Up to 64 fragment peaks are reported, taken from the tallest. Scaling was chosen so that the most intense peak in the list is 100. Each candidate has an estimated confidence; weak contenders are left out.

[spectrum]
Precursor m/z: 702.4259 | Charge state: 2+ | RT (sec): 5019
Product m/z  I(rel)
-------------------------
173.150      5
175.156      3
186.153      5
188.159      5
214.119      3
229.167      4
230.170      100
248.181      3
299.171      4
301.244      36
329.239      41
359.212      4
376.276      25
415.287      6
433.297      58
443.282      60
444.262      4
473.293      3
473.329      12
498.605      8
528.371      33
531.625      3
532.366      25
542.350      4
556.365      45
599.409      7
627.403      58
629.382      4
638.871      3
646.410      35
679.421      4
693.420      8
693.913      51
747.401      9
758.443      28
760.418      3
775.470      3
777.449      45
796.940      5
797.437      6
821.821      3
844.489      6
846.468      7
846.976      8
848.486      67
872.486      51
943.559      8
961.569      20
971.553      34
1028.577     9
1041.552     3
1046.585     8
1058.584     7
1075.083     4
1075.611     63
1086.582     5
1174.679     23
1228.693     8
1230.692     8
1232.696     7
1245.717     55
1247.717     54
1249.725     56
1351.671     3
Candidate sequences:
1) [TMT6plex]-VNLAMNVGK[TMT6plex] (very high, 99%)
PTMs: a TMT 6/10/11-plex tag on the N-terminus and a TMT 6/10/11-plex tag on K9; Elemental formula: C56[13C]8H112N14[15N]2O16S; Calculated monoisotopic mass: 1402.8372 Da; Matched intensity: 73%; Bond coverage: 8 of 8; Protein's organism: Felis catus; Measured neutral mass: 1402.837 Da
Peak labels: 376.276: y1, 433.297: y2, 532.366: y3, 646.410: y4, 777.449: y5, 848.486: y6, 961.569: y7, 1075.611: y8, 329.239: b1, 443.282: b2, 556.365: b3, 627.403: b4, 758.443: b5, 872.486: b6, 971.553: b7, 1028.577: b8, 629.382: y4-NH3, 760.418: y5-NH3, 1058.584: y8-NH3, 301.244: a1, 415.287: a2, 528.371: a3, 599.409: a4, 844.489: a6, 943.559: a7, 693.420: parent-H2O++, 693.913: parent-NH3++, 214.119: NV internal, 299.171: NLA internal, 230.170: tag ion

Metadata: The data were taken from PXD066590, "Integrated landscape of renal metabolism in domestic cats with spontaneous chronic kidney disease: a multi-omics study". In terms of species, the sample is from Felis catus. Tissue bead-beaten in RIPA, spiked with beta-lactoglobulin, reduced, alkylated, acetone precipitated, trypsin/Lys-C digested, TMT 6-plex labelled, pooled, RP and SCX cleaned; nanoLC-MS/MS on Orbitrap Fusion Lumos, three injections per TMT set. Experimental condition: material: kidney medulla. Proteolysis was carried out with trypsin. Spectrometer: Orbitrap Fusion Lumos.